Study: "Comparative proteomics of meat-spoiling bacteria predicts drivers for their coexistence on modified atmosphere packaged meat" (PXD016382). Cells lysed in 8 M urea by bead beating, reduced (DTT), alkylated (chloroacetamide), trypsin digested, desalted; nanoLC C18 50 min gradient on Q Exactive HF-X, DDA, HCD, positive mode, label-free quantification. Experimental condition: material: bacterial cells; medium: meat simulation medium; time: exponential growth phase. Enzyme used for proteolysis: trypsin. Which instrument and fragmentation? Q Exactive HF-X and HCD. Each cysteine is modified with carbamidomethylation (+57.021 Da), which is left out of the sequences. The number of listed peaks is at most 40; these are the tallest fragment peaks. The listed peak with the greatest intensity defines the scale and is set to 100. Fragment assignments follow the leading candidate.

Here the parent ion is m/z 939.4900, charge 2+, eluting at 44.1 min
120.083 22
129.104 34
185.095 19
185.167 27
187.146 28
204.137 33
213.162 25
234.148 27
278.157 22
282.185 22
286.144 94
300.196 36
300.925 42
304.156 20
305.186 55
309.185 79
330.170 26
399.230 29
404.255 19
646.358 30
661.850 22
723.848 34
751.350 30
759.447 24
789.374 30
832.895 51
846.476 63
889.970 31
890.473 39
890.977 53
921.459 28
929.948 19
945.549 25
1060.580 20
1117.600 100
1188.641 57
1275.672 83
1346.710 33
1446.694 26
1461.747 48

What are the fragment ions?
- 204.14: y2+ +GK
- 305.19: y3+ +T
- 404.26: y4+ +V
- 646.36: y6+ +NQ
- 759.45: y7+ +L
- 846.48: y8+ +S
- 945.55: y9+ +V
- 1060.58: y10+ +D
- 1117.60: y11+ +G
- 1188.64: y12+ +A
- 1275.67: y13+ +S
- 1346.71: y14+ +A
- 1461.75: y15+ +D
- 304.16: b3+ +TTT
- 129.10: y1-H2O+
- 185.10: b2-H2O+
- 286.14: b3-H2O+
- 399.23: b4-H2O+
- 282.19: internal VSL-H2O
- 300.20: internal VSL
- 330.17: internal TID

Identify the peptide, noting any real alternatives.
* TTTIDASAGDVSLNQVTGK [0.99]

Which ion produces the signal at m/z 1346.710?
The annotation at m/z 1346.710 is y14+, which stands for the last 14 residues (ASAGDVSLNQVTGK), charge 1+.